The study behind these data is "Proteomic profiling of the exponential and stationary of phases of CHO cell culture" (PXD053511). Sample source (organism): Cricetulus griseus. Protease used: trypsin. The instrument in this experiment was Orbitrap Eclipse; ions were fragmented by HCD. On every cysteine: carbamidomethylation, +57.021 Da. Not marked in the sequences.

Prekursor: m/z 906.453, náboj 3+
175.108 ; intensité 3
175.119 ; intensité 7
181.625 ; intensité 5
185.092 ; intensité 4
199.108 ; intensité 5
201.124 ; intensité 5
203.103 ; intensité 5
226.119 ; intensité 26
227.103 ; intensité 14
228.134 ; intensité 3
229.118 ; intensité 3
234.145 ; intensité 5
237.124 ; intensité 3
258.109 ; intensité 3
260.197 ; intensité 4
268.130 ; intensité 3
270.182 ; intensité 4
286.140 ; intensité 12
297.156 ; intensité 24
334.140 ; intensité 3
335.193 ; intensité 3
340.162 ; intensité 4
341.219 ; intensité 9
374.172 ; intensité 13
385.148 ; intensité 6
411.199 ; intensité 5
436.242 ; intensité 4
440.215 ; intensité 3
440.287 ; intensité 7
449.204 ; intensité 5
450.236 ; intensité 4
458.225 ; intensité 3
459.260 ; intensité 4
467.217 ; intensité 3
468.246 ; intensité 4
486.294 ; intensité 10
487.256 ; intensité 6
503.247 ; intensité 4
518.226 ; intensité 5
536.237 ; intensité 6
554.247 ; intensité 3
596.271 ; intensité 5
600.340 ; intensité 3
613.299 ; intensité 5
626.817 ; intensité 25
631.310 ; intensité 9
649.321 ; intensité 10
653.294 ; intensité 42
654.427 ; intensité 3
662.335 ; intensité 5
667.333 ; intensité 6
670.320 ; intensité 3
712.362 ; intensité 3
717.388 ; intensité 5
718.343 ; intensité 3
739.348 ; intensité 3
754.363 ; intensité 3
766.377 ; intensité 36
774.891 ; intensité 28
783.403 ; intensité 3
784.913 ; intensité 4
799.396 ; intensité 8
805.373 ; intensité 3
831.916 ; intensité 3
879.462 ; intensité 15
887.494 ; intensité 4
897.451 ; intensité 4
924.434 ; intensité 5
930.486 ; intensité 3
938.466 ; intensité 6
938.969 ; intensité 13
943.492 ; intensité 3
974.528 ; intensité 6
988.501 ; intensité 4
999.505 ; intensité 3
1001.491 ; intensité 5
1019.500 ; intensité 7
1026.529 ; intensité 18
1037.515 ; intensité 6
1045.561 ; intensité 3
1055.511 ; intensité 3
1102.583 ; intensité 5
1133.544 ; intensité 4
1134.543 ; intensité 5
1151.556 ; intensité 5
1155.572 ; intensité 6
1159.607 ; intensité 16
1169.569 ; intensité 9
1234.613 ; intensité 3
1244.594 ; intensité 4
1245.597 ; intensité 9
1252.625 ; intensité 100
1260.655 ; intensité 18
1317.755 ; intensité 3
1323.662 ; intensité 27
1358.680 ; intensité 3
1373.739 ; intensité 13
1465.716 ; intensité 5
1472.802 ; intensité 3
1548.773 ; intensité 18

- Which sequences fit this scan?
  TTTYSISSTLNPQAPEFILGCTTSK (prob. 99%)

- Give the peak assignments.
  1252.625 y11
653.294 y6
766.377 y7
774.891 y14 2+
1323.662 y12
226.119 internal PQ
626.817 y11 2+
297.156 internal PQA
1548.773 y14
1026.529 y9
879.462 y8
227.103 internal PE
374.172 internal PEF
286.140 b3-H2O
649.321 b6-H2O
1169.569 b11
1155.572 y10
1037.515 b10-H2O
487.256 internal PEFI
536.237 b5-H2O
667.333 b6
596.271 y5
1151.556 b11-H2O
203.103 b2
449.204 b4-H2O
924.434 b9-H2O
411.199 internal NPQA
1465.716 b14
199.108 internal PE-CO
662.335 y12 2+
234.145 y2
201.124 internal SI
436.242 y4
185.092 b2-H2O
340.162 internal NPQ
600.340 internal PEFIL
335.193 y3
1234.613 y11-H2O
228.134 internal LN
554.247 b5
670.320 internal PQAPEF
831.916 y15 2+
175.108 a2
754.363 b7
467.217 b4

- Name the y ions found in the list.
  y2, y3, y4, y5, y6, y7, y8, y9, y10, y11, y12, y14 and y15.

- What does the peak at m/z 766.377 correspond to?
  Peak at m/z 766.377, assigned y7: the last 7 residues (LGCTTSK), charge 1+.

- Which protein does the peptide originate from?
  Kelch-like protein 36 (H671_3g8749, A0A061IES5), residues 741 to 765 (shared; other genes: 2).

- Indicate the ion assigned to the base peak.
  What appears at m/z 1252.625 is y11, namely the last 11 residues (PEFILGCTTSK), charge 1+.